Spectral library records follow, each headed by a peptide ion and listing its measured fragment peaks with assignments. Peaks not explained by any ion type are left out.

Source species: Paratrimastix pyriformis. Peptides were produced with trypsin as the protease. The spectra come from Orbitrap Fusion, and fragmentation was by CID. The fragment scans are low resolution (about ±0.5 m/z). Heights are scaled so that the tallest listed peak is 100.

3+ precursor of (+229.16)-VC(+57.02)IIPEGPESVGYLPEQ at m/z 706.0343
• mz[373.21] = 100.0 (y3)
• mz[715.35] = 82.2 (b4)
• mz[697.03] = 72.7 (b11-H2O(2+))
• mz[647.61] = 37.1 (b10-H2O(2+))
• mz[716.37] = 36.3 (b4 13C)
• mz[734.67] = 24.4 (b12(2+))
• mz[486.25] = 23.4 (y4)
• mz[872.29] = 22.3 (b14(2+))
• mz[602.34] = 19.4 (b3)
• mz[489.30] = 17.4 (b2)
• mz[374.19] = 17.4 (y3 13C)
• mz[649.17] = 13.4 (y5)
• mz[998.61] = 13.3 (b7)
• mz[613.29] = 12.9 (b9(2+))
• mz[656.37] = 11.5 (b10(2+))
• mz[941.59] = 9.4 (b6)
• mz[603.52] = 8.7 (b3 13C)
• mz[999.62] = 7.6 (b7 13C)
• mz[487.25] = 7.5 (y4 13C)
• mz[355.19] = 6.1 (y3-H2O)
• mz[692.43] = 5.6 (y13-H2O(2+))
• mz[863.64] = 5.3 (b14-H2O(2+))
• mz[650.33] = 4.3 (y5 13C)
• mz[490.29] = 4.2 (b2 13C)
Certainty: confident

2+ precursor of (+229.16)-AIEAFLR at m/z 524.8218
• mz[761.41] = 100.0 (b5)
• mz[506.27] = 80.6 (y4)
• mz[543.28] = 70.8 (b3)
• mz[614.33] = 50.7 (b4)
• mz[874.55] = 50.3 (b6)
• mz[515.80] = 34.6 (parent-H2O(2+))
• mz[175.12] = 27.6 (y1)
• mz[748.46] = 27.6 (y6)
• mz[301.29] = 20.4 (b1)
• mz[414.36] = 17.0 (b2)
• mz[635.34] = 14.8 (y5)
• mz[271.23] = 11.1 (y2-NH3)
• mz[273.30] = 9.8 (a1)
• mz[733.45] = 9.3 (a5)
• mz[507.24] = 8.4 (y4 13C)
• mz[418.26] = 7.6 (y3-NH3)
• mz[846.54] = 5.7 (a6)
• mz[158.12] = 4.3 (y1-NH3)
• mz[489.22] = 4.3 (y4-NH3)
• mz[288.30] = 3.7 (y2)
• mz[386.32] = 3.6 (a2)
• mz[435.34] = 3.3 (y3)
• mz[544.29] = 3.1 (b3 13C)
• mz[636.53] = 1.6 (y5 13C)
Certainty: confident

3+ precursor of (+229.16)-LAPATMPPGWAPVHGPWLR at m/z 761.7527
• mz[735.73] = 100.0 (y13(2+))
• mz[814.55] = 46.5 (b6)
• mz[961.67] = 19.8 (y8)
• mz[815.54] = 16.2 (b6 13C)
• mz[481.40] = 13.9 (y8(2+))
• mz[683.39] = 13.3 (b5)
• mz[962.62] = 13.2 (y8 13C)
• mz[661.93] = 9.1 (b11(2+))
• mz[828.50] = 8.8 (b14(2+))
• mz[628.37] = 8.5 (y5)
• mz[796.39] = 8.1 (b6-H2O)
• mz[686.94] = 7.5 (y12(2+))
• mz[1373.89] = 6.3 (y12 13C)
• mz[1372.93] = 6.0 (y12)
• mz[1032.64] = 5.9 (y9)
• mz[571.34] = 4.3 (y4)
• mz[935.78] = 4.2 (y17(2+))
• mz[414.24] = 4.2 (b2)
• mz[1322.91] = 4.1 (b11)
• mz[684.42] = 3.7 (b5 13C)
• mz[1033.50] = 3.5 (y9 13C)
• mz[609.84] = 3.0 (y10(2+))
• mz[851.50] = 2.9 (y15(2+))
Certainty: confident

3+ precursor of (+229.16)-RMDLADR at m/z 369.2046
• mz[316.79] = 100.0 (b3(2+))
• mz[466.26] = 69.0 (b6(2+))
• mz[474.31] = 40.9 (y4)
• mz[175.14] = 22.9 (y1)
• mz[361.23] = 12.7 (y3)
• mz[408.79] = 7.8 (b5(2+))
• mz[615.33] = 6.9 (b3-NH3)
• mz[290.26] = 4.5 (y2)
• mz[193.72] = 3.2 (b1(2+))
• mz[158.16] = 2.4 (y1-NH3)
• mz[362.18] = 1.2 (y3 13C)
Certainty: confident